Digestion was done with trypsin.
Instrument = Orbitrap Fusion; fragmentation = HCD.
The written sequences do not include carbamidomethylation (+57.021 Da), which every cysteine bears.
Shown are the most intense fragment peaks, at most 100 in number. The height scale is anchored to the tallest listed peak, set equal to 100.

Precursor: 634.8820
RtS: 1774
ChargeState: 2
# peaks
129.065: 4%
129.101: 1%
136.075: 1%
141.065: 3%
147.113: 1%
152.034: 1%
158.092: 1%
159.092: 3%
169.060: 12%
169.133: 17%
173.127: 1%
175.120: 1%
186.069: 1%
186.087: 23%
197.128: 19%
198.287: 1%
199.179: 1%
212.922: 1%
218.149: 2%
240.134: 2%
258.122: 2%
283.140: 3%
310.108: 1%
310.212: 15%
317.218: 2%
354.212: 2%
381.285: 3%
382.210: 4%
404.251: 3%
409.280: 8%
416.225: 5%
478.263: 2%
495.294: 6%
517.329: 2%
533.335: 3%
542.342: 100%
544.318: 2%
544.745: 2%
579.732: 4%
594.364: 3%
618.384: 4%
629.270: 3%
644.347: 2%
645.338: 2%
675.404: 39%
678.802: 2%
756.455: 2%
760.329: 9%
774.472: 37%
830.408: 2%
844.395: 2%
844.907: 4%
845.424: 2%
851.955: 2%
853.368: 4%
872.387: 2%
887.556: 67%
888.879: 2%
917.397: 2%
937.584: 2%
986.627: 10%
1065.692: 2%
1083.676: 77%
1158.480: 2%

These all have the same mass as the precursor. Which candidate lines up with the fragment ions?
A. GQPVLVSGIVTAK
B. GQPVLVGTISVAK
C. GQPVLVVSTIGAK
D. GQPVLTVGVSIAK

The peptide is GQPVLVGTISVAK (B).

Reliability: almost certain
Fragment assignments: [(129.101, "y1-H2O"), (147.113, "y1"), (158.092, "a2"), (169.060, "b2-NH3"), (169.133, "int(PV-CO)"), (186.087, "b2"), (197.128, "int(PV)"), (218.149, "y2"), (283.140, "b3"), (310.212, "int(PVL)"), (317.218, "y3"), (354.212, "a4"), (382.210, "b4"), (404.251, "y4"), (409.280, "int(PVLV)"), (478.263, "b5-NH3"), (495.294, "b5"), (517.329, "y5"), (533.335, "y11-H2O++"), (542.342, "y11++"), (594.364, "b6"), (618.384, "y6"), (675.404, "y7"), (756.455, "y8-H2O"), (774.472, "y8"), (887.556, "y9"), (986.627, "y10"), (1083.676, "y11")]